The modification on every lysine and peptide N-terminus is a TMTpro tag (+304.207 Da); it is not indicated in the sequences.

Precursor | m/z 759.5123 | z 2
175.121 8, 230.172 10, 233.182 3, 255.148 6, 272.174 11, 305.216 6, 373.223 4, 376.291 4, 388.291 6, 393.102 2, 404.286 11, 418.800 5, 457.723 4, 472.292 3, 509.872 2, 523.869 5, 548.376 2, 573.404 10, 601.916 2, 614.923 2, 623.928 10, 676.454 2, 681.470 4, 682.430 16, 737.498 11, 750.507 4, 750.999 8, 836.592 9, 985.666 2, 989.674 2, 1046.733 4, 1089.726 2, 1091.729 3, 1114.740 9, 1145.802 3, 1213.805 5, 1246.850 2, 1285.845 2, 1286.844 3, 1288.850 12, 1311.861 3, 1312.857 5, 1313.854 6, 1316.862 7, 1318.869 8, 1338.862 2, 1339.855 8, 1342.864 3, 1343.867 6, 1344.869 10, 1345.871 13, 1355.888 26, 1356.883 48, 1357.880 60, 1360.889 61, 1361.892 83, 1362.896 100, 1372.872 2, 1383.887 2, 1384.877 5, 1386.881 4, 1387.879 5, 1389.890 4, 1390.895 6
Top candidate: VKPIVTPR [99%]
Modified residues: only the fixed ones
Molecular formula: C58[13C]14H126N14[15N]4O16
Error: +9.9 ppm
Intensity explained: 19%
Cleavages seen: 6 of 7
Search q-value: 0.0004
Precursor neutral mass: 1517.010 Da
Stretches of unproven order: P3-I4
Peak assignments:
175.121 8 = y1, 230.172 10 = ?, 233.182 3 = ?, 255.148 6 = y2-NH3, 272.174 11 = y2, 305.216 6 = intact tag, 373.223 4 = y3, 376.291 4 = a1, 388.291 6 = ?, 393.102 2 = ?, 404.286 11 = b1, 418.800 5 = ?, 457.723 4 = ?, 472.292 3 = y4, 509.872 2 = ?, 523.869 5 = b4++, 548.376 2 = ?, 573.404 10 = b5++, 601.916 2 = ?, 614.923 2 = b6-H2O++, 623.928 10 = b6++, 676.454 2 = ?, 681.470 4 = ?, 682.430 16 = y6, 737.498 11 = ?, 750.507 4 = prec-H2O++, 750.999 8 = prec-NH3++, 836.592 9 = b2, 985.666 2 = ?, 989.674 2 = ?, 1046.733 4 = b4, 1089.726 2 = ?, 1091.729 3 = ?, 1114.740 9 = y7, 1145.802 3 = b5, 1213.805 5 = ?, 1246.850 2 = b6, 1285.845 2 = ?, 1286.844 3 = ?, 1288.850 12 = ?, 1311.861 3 = ?, 1312.857 5 = ?, 1313.854 6 = ?, 1316.862 7 = ?, 1318.869 8 = ?, 1338.862 2 = ?, 1339.855 8 = ?, 1342.864 3 = ?, 1343.867 6 = ?, 1344.869 10 = ?, 1345.871 13 = ?, 1355.888 26 = ?, 1356.883 48 = ?, 1357.880 60 = ?, 1360.889 61 = ?, 1361.892 83 = ?, 1362.896 100 = ?, 1372.872 2 = ?, 1383.887 2 = ?, 1384.877 5 = ?, 1386.881 4 = ?, 1387.879 5 = ?, 1389.890 4 = ?, 1390.895 6 = ?

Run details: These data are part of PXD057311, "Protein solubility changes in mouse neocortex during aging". The sample is from Mus musculus. Sample conditions: run type: fraction series; material: neocortex; fraction: basic pH fraction 30. Proteolysis was carried out with trypsin. The peptide ions were fragmented by HCD; the mass spectrometer was Orbitrap Exploris 480.